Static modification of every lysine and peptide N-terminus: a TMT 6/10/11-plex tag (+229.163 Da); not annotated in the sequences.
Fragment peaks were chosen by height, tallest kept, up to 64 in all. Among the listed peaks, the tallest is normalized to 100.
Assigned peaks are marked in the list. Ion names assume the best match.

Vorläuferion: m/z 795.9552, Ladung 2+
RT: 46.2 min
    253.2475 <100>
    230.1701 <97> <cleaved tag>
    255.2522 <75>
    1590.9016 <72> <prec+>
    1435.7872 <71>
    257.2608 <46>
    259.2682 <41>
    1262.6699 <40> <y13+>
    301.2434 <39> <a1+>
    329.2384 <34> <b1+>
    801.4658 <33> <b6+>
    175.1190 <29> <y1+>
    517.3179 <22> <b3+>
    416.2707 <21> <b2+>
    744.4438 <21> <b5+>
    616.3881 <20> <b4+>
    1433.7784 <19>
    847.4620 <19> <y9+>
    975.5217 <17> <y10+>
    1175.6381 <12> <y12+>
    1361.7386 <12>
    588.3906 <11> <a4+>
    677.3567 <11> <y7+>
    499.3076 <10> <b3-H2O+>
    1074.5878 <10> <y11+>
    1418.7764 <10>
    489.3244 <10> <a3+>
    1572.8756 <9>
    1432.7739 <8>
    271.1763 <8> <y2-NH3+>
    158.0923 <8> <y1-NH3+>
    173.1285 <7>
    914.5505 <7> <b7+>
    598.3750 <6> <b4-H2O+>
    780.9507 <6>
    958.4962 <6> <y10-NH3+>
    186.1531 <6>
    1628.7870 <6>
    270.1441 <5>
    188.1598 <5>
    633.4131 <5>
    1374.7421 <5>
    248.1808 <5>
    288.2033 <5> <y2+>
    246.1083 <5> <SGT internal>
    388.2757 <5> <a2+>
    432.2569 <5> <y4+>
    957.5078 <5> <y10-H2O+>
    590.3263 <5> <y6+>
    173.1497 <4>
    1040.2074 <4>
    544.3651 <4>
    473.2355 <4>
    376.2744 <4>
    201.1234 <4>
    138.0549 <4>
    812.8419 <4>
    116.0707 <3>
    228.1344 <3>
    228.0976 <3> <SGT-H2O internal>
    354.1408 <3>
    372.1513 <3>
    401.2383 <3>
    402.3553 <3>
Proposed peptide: VSTVQGLSGTGSLR
Assignment confidence: 99%
PTMs: only the fixed ones; Formula: C64[13C]4H120N19[15N]O23; Calculated monoisotopic mass: 1589.8940 Da; Error: +1.2 ppm; Cleavages seen: 11 of 13; Organism: Pisum sativum; Neutral mass: 1589.896 Da

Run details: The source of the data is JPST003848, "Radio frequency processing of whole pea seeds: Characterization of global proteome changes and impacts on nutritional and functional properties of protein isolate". Derived from Lathyrus oleraceus subsp. oleraceus. Sample conditions: material: seed protein isolate. enzyme=trypsin. Instrument for these spectra: Q Exactive.